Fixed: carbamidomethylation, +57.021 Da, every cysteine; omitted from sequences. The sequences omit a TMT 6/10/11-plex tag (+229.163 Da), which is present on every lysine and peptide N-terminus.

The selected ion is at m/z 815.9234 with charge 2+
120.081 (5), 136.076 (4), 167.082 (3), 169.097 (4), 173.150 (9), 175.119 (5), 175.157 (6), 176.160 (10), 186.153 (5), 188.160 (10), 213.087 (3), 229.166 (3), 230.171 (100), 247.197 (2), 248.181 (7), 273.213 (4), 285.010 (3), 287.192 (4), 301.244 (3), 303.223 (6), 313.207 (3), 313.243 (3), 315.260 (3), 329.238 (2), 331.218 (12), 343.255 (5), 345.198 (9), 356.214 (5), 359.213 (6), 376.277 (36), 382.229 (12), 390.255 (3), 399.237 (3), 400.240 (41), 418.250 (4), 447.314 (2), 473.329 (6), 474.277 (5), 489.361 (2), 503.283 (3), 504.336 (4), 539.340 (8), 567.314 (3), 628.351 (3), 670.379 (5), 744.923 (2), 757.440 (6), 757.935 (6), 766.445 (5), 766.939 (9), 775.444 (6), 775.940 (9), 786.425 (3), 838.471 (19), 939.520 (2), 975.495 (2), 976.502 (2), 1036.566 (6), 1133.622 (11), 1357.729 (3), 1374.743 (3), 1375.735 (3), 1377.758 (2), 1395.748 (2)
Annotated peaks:
y1 +K	376.277
y2 +Y	539.340
y3 +M	670.379
y5 +PA	838.471
y6 +T	939.520
y7 +P	1036.566
y8 +P	1133.622
y8++	567.314
b1 +T	331.218
b2-H3PO4	400.240
a1	303.223
p-H3PO4++	766.939
immonium Y	136.076
tag ion	230.171
Suggested sequence: TS(ph)PPTPAMYK (prob. 0.99)
Chemical formula: C65[13C]8H118N13[15N]2O22PS; Calculated mass: 1629.8243 Da; Intensity explained: 54%; Protein match: Palmitoyltransferase ZDHHC8 (Zdhhc8, Q5Y5T5); Location: 345-354; Species: Mus musculus; Residues whose order the peaks leave open: P6-A7

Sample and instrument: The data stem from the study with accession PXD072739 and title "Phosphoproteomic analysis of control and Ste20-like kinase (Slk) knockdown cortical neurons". Sample origin: Mus musculus. The study asks which phosphorylation sites in mouse cortical neurons depend on the kinase SLK. Cultured neurons were transduced with control or shRNA against Slk lentivirus (5 replicates each), TMT10plex-labelled, combined, phospho-enriched and fractionated, so each run holds all conditions mixed. Neurons lysed in SDS buffer with phosphatase inhibitors, lyophilized, trypsin digested, TMT10plex labelled, pooled, phosphopeptide enriched, fractionated by hydrophilic ion chromatography, analysed by nano LC-MS/MS on a Q Exactive. Sample details: material: cultured cortical neurons; time: 14-15 days in vitro; medium: Basal Medium Eagle with B-27, FBS, glucose, L-glutamine; extract: phosphopeptide enrichment; mixed conditions: control vector (channels 126-128C) and Slk knockdown shRNA (channels 129N-131). Proteins were subjected to digestion with trypsin. Data were collected with HCD fragmentation on Q Exactive.